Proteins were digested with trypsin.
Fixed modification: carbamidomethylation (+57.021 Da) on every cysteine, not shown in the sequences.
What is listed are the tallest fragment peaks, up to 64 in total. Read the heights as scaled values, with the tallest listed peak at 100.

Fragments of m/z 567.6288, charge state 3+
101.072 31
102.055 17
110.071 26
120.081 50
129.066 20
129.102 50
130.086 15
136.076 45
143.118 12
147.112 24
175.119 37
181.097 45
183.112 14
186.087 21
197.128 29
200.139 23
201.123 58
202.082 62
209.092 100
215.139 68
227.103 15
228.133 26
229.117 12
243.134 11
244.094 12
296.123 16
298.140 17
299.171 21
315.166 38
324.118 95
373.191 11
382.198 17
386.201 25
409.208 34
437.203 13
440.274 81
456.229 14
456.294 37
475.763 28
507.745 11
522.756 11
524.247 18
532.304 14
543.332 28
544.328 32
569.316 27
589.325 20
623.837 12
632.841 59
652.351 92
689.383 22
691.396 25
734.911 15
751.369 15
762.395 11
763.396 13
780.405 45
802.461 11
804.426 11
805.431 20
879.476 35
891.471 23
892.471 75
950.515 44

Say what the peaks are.
147.112	y1 +K
440.274	y3 +HR
652.351	y5 +PD
780.405	y6 +Q
879.476	y7 +V
950.515	y8 +A
475.763	y8^2+
532.304	y9^2+ +I
589.325	y10^2+ +N
632.841	y11^2+ +S
689.383	y12^2+ +L
209.092	b2 +[Gln->pyro-Glu]-QP
324.118	b3 +D
437.203	b4 +L
751.369	b7 +SNI
129.102	y1-H2O
130.086	y1-NH3
762.395	y6-H2O
382.198	y6-NH3^2+
623.837	y11-H2O^2+
181.097	a2
296.123	a3
409.208	a4
183.112	internal-LS-H2O
200.139	internal-NI-CO
201.123	internal-LS
202.082	internal-SN
228.133	internal-NI
229.117	internal-DL
299.171	internal-NIA
315.166	internal-LSN
386.201	internal-SNIA
101.072	Imm-Q
110.071	Imm-H

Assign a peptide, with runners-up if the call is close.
{"[Gln->pyro-Glu]-QPDLSNIAVQPDHRK": "99%"}

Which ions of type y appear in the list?
y1, y3, y5, y6, y7, y8, y9, y10, y11 and y12.

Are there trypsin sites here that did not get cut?
1 in total, after R14.